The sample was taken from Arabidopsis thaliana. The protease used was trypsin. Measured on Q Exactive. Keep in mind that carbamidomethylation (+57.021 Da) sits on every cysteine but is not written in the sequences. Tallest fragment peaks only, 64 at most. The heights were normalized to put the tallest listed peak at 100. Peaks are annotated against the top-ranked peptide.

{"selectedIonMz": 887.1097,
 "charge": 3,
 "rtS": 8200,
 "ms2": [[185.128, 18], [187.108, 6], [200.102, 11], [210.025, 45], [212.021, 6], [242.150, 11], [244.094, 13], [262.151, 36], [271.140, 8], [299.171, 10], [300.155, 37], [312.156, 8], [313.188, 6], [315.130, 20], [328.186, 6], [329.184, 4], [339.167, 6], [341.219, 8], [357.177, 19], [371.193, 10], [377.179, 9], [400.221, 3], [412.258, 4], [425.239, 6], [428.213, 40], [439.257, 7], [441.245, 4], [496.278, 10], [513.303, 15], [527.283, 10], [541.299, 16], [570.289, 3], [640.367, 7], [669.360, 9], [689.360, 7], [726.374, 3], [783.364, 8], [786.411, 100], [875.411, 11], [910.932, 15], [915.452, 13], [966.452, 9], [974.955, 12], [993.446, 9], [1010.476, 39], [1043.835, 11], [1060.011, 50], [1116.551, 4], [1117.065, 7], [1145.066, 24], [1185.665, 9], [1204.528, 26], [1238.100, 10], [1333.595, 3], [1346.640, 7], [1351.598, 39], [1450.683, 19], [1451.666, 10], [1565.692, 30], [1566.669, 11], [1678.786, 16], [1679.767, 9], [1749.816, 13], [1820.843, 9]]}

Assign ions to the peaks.
y2 = 262.15, y3 = 377.18, y6 = 689.36, y7 = 786.41, y8 = 915.45, y10 = 1204.53, y11 = 1351.60, y13 = 1565.69, y14 = 1678.79, y15 = 1749.82, y15^2 = 875.41, y16 = 1820.84, y16^2 = 910.93, y17^2 = 974.96, y18^2 = 1010.48, y19^2 = 1060.01, y20^2 = 1116.55, y21^2 = 1145.07, y23^2 = 1238.10, b2 = 185.13, b3 = 300.16, b4 = 371.19, b5 = 428.21, b6 = 541.30, b7 = 640.37, y11-H2O = 1333.60, y17-NH3^2 = 966.45, a5 = 400.22, a6 = 513.30, int. AQ = 200.10, int. AGI = 242.15, int. DAG = 244.09, int. AQA = 271.14, int. VAQ = 299.17, int. PSK = 313.19, int. LDV = 328.19, int. AGIV = 341.22, int. LDAG = 357.18, int. IVAQ = 412.26

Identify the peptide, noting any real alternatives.
ALDAGIVAQAALDVFCEEPPSKDSR, probability 0.99

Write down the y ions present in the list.
y2, y3, y6, y7, y8, y10, y11, y13, y14, y15, y16, y17, y18, y19, y20, y21 and y23.